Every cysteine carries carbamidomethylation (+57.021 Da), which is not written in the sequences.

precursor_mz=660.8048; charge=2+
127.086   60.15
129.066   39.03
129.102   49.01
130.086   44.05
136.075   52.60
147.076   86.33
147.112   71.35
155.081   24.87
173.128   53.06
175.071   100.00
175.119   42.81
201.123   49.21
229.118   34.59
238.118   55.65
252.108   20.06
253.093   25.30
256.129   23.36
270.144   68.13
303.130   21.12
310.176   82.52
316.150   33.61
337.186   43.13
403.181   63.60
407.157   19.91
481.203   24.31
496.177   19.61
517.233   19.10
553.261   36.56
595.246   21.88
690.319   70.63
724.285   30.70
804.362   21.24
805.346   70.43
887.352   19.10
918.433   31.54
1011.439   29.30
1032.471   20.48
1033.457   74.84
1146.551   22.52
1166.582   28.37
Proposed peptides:
1) SSLDIDHNQ(deam)YK, 60%
2) SSLDIDHN(deam)QYK, 40%
The peaks do not settle the modification site.
Observed mass: 1319.595 Da
Marked peaks, assuming the first: 129.102 y1-H2O, 130.086 y1-NH3, 136.075 immonium Y, 147.076 a2, 147.112 y1, 173.128 int. SL-CO, 175.071 b2, 201.123 int. SL, 229.118 int. LD, 252.108 int. HN, 253.093 int. DH, 270.144 b3-H2O, 310.176 y2, 316.150 int. SLD, 403.181 b4, 407.157 int. NQ(deam)Y, 481.203 int. DIDH, 496.177 int. DHNQ(deam), 517.233 y8++, 553.261 y4, 690.319 y5, 805.346 y6, 918.433 y7, 1011.439 b9, 1033.457 y8, 1146.551 y9

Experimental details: Species sampled: Homo sapiens. Sample conditions: clinical group: histologically normal; time: adult; material: heart; extract: basic reversed-phase peptide fractionation; method: basic reversed-phase fractionation, LTQ Orbitrap Elite; fraction: 11. Fragment ions were generated by HCD.